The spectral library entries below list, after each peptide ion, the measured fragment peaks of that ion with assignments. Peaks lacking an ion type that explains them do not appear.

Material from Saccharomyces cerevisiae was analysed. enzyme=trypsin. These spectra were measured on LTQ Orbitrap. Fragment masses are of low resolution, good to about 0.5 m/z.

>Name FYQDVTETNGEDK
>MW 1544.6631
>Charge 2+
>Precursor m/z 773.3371
> 244.24:24 = y2-H2O
> 283.21:56 = a2
> 311.13:54 = b2
> 439.26:47 = b3
> 448.30:52 = y4
> 554.34:74 = b4
> 562.36:74 = y5
> 609.42:220 = y11-H2O²⁺
> 618.38:174 = y11²⁺
> 625.42:72 = a5
> 635.34:46 = b5-H2O
> 653.42:244 = b5
> 663.31:254 = y6
> 754.34:186 = b6
> 792.41:170 = y7
> 865.36:48 = b7-H2O
> 875.37:62 = y8-H2O
> 883.44:73 = b7
> 893.47:999 = y8
> 966.45:27 = b8-H2O
> 984.53:30 = b8
> 992.61:143 = y9
> 1089.56:40 = y10-H2O
> 1107.61:358 = y10
> 1155.47:25 = b10
> 1218.65:53 = y11-NH3
> 1235.53:145 = y11
> 1284.63:59 = b11
> 1399.50:27 = b12
Chance of being right: 99%